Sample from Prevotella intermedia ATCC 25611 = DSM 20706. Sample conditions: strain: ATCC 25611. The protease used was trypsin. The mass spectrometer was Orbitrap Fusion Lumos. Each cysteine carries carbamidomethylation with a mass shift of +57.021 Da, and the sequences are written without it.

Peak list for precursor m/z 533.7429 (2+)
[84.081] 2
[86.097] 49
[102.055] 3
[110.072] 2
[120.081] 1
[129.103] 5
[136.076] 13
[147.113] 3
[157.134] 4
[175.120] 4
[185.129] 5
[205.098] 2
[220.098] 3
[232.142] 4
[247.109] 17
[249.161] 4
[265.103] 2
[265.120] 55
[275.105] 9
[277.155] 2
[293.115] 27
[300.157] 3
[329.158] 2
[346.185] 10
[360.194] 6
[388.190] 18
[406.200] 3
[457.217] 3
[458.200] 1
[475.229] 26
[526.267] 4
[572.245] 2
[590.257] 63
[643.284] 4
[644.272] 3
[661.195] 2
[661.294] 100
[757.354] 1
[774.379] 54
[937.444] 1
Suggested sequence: EYIADENGR
Certainty: toss-up
Not ruled out: EYLADENGR - toss-up
Neutral mass: 1065.471 Da
Fragment assignments for the leading candidate: y(6) at 661.294, y(5) at 590.257, a(2) at 265.120, y(7) at 774.379, immonium L/I at 86.097, b(2) at 293.115, y(4) at 475.229, b(3)-H2O at 388.190, immonium Y at 136.076, y(3) at 346.185, b(2)-H2O at 275.105, int IA at 185.129, y(1) at 175.120, int IA-CO at 157.134, int YI-CO at 249.161, y(6)-H2O at 643.284, y(2) at 232.142, y(6)-NH3 at 644.272, a(1) at 102.055, b(3) at 406.200, int IAD at 300.157, y(4)-H2O at 457.217, y(5)-H2O at 572.245, int YI at 277.155, y(3)-NH3 at 329.158, y(4)-NH3 at 458.200, y(8) at 937.444, y(7)-NH3 at 757.354